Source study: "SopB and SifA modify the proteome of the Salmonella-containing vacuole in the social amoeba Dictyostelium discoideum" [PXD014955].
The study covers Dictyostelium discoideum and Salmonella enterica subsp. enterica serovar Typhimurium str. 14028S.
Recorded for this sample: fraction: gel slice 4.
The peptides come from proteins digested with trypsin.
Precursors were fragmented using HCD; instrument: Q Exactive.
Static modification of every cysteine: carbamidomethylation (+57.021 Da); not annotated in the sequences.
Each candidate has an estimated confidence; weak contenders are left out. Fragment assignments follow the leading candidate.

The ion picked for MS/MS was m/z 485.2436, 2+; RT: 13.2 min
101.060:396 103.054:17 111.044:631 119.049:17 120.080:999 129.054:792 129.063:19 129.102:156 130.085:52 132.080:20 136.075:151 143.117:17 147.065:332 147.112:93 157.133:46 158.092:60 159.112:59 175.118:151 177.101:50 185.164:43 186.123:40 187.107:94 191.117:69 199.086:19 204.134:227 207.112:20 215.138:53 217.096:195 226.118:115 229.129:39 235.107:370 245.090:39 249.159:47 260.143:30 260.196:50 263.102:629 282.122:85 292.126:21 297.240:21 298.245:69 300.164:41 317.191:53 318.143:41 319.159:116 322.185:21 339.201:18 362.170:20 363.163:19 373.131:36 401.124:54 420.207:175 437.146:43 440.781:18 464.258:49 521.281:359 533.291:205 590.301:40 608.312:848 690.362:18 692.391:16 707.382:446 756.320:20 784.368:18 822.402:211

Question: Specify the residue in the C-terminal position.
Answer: Arginine (R).

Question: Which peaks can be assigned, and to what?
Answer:
175.118: y1
317.191: y3
464.258: y4
521.281: y5
608.312: y6
707.382: y7
822.402: y8
263.102: b2
362.170: b3
158.092: y1-NH3
229.129: y2-NH3
300.164: y3-NH3
590.301: y6-H2O
245.090: b2-H2O
235.107: a2
159.112: VS-CO internal
187.107: VS internal
292.126: SGF internal
363.163: SGFA internal
120.080: immonium F

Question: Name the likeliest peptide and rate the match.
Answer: FDVSGFAAR (99%)

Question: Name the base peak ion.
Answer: It is immonium F at m/z 120.080: the immonium ion of phenylalanine.

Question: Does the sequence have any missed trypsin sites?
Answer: Count: 0.

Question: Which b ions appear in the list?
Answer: b2 and b3.

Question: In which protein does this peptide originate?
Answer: Catalase-A (catA, O77229, Dictyostelium discoideum), residues 405 to 413.